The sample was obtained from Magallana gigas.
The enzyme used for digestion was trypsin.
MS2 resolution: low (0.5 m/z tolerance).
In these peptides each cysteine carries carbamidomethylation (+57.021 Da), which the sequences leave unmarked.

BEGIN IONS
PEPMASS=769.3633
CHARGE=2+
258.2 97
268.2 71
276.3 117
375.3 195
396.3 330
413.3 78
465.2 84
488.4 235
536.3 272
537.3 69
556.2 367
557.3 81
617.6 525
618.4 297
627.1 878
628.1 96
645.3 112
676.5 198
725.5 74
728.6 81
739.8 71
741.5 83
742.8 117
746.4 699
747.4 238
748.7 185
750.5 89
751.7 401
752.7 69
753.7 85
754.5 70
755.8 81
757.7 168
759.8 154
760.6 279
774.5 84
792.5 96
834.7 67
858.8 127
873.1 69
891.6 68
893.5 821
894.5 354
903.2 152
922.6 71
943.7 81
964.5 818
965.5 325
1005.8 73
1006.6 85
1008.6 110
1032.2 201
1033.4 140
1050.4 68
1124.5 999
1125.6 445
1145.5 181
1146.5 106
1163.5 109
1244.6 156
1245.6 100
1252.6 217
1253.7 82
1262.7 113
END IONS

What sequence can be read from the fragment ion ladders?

The precursor has m/z 769.3633 and charge 2+, which gives a neutral mass of 1536.712 Da.

We read the y series from the C-terminus, starting from water plus a proton (19.018):
y2 276.3: +257.3 = a gap, perhaps A + W, or C(+57.02) + P, or E + K/Q, or R + T
y3 375.3: +99.0 = V
y4 488.4: +113.1 = L/I
y6 746.4: +258.0 = a gap consistent with E + E
y7 893.5: +147.1 = F
y8 964.5: +71.0 = A
y9 1124.5: +160.0 = C(+57.02)
y10 1252.6: +128.1 = K/Q
Spacing between the final y ion and MH+: 285.1 = a gap, perhaps E + R, or V + W

The b ions, taken from the N-terminus, build up from a proton (1.007):
b? 645.3: +644.3 = a stretch that the mass alone does not identify
b? 1050.4: +405.1 = a stretch that the mass alone does not identify
b? 1163.5: +113.1 = L/I
b? 1262.7: +99.2 = V
Difference between MH+ less water and the last b ion: 257.0 = a gap, perhaps A + W, or C(+57.02) + P, or E + K/Q, or R + T

Putting the steps together: <285.1>(K/Q)CAF<258.0>LV<257.3>. This is not a full sequence. Leu and Ile weigh the same, so both are written L.

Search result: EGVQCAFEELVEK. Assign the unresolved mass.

EGV accounts for the 285.1 gap (calc. 285.132).
EE accounts for the 258.0 gap (calc. 258.085).
EK accounts for the 257.3 gap (calc. 257.138).
The peptide's calculated mass is 1536.713 Da.

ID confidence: very high
Annotation: 276.3 (y2), 375.3 (y3), 488.4 (y4), 746.4 (y6), 893.5 (y7), 964.5 (y8), 1124.5 (y9), 1252.6 (y10), 627.1 (y10 2+), 676.5 (y11 2+), 645.3 (b6), 1050.4 (b9), 1163.5 (b10), 1262.7 (b11), 268.2 (b3-H2O), 396.3 (b4-H2O), 556.2 (b5-H2O), 774.5 (b7-H2O), 1145.5 (b10-H2O), 1244.6 (b11-H2O), 258.2 (a3 or y2-H2O), 760.6 (precursor-H2O 2+), 747.4 (y6 iso1), 894.5 (y7 iso1), 965.5 (y8 iso1), 1125.6 (y9 iso1), 1253.7 (y10 iso1)